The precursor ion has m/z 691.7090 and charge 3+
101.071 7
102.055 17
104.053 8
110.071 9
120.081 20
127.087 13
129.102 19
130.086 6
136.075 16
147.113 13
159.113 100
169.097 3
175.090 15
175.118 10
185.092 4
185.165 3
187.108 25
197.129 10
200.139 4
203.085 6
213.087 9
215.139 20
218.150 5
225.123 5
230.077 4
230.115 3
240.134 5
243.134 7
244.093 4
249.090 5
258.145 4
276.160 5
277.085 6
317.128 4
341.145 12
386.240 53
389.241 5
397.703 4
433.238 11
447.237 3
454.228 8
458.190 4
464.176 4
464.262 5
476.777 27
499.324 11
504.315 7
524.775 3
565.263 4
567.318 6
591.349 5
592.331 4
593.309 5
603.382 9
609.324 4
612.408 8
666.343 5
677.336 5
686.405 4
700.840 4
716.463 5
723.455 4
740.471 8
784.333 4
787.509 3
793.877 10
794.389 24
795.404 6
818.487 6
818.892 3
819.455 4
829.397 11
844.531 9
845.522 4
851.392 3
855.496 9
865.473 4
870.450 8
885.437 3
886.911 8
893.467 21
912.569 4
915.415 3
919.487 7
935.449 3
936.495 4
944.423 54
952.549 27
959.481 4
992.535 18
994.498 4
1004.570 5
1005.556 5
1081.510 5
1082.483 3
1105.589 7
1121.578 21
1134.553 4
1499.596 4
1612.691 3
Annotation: 147.113 y1 | 218.150 y2 | 386.240 y4 | 499.324 y5 | 612.408 y6 | 740.471 y7 | 855.496 y8 | 952.549 y9 | 476.777 y9(2+) | 203.085 b2 | 317.128 b3 | 666.343 b6 | 397.703 b7(2+) | 893.467 b8 | 447.237 b8(2+) | 992.535 b9 | 1121.578 b10 | 129.102 y1-H2O | 130.086 y1-NH3 | 200.139 y2-H2O | 919.487 b17-H2O(2+) | 175.090 a2 | 865.473 a8 | 240.134 internal PAA | 341.145 internal PDQ | 454.228 internal PDQL | 464.262 internal NLVH | 567.318 internal PDQLI | 101.071 imm. Q | 102.055 imm. E | 104.053 imm. M | 110.071 imm. H
Possible sequences:
* AMNLVHQVVEPDQLIPAAK (secure)
Modifications: none
Chemical formula: C92H153N25O27S
Mass error: -1.8 ppm
Bond coverage: 14 of 18
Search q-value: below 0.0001
Residues the ladder does not order: A1-M2, L4-H6, P16-A17

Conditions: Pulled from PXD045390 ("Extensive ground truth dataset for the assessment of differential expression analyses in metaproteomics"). Proteolysis was carried out with trypsin. The peptide ions were fragmented by HCD; the mass spectrometer was Orbitrap Exploris 480.